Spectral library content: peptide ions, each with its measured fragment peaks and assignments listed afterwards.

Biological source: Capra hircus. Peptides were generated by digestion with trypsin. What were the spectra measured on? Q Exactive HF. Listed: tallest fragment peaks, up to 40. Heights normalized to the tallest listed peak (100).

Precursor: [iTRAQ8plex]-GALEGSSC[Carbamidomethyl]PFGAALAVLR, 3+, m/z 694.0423
1014.614 100.0 y10
770.486 82.6 y8
433.268 74.9 b2
133.043 68.8 Imm-C(cam)
546.350 65.1 b3
675.395 47.9 b4
217.134 46.3 int PF-CO
732.406 40.7 b5
227.424 36.8
917.554 34.4 y9
175.119 33.8 y1
362.231 30.7 b1
102.055 26.1 Imm-E
819.447 22.7 b6
642.433 22.4 y6
571.394 22.2 y5
518.359 18.9 a3
271.177 18.6 y2-NH3
458.309 17.3 y4
888.467 17.1 b7-H2O
302.148 16.0 int PFG
338.199 15.2
245.129 14.9 int PF
801.433 14.6 b6-H2O
139.050 14.0
791.447 13.2
647.405 13.1 a4
288.204 12.4 y2
906.496 12.0 b7
444.231 12.0
219.193 12.0
373.187 11.9 int PFGA
1038.525 11.3
405.272 10.7 a2
203.184 10.6
366.711 10.5
201.185 10.5
1066.506 10.3 b8
196.073 10.0
733.438 10.0
Assignment confidence: 99%